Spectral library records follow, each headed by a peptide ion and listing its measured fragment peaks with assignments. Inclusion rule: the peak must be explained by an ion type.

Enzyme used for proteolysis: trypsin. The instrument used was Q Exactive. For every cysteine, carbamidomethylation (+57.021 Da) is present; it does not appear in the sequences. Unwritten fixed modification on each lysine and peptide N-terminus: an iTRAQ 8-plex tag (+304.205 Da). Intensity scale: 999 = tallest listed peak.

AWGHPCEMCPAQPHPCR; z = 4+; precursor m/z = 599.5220
666.315,999 [y5]
110.072,947 [immonium H]
432.204,822 [y3]
571.772,555 [b7^2]
756.409,406 [b4]
133.043,400 [immonium C(cam)]
619.347,383 [b3]
376.247,350 [b1]
235.120,308 [internal HP]
258.091,280 [internal PC]
637.290,274 [b8^2]
387.134,263 [internal PCE]
175.120,260 [y1]
101.072,250 [immonium Q]
728.414,242 [a4]
415.178,236 [y3-NH3]
717.311,206 [b9^2]
207.125,150 [internal HP-CO]
569.262,150 [y4]
230.097,147 [internal PC-CO]
507.251,137 [b6^2]
678.208,136 [internal PCEMC]
962.463,131 [y8]
297.157,121 [internal PAQ]
333.662,116 [y5^2]
378.710,114 [b4^2]
329.129,112 [internal CPA]
Reliability: 0.99

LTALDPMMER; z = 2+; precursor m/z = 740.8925
663.294,999 [y5]
175.119,220 [y1]
418.292,167 [b1]
818.489,162 [b5]
1063.499,88 [y9]
646.265,67 [y5-NH3]
590.377,56 [b3]
229.100,53 [internal PM]
305.209,52 [cleaved tag]
519.339,42 [b2]
418.175,42 [y3-NH3]
390.296,23 [a1]
158.092,21 [y1-NH3]
104.053,20 [immonium M]
703.464,19 [b4]
201.105,18 [internal PM-CO]
112.087,18 [immonium R-NH3]
962.437,17 [y8]
489.181,16 [internal PMME]
501.330,16 [b2-H2O]
Reliability: 0.99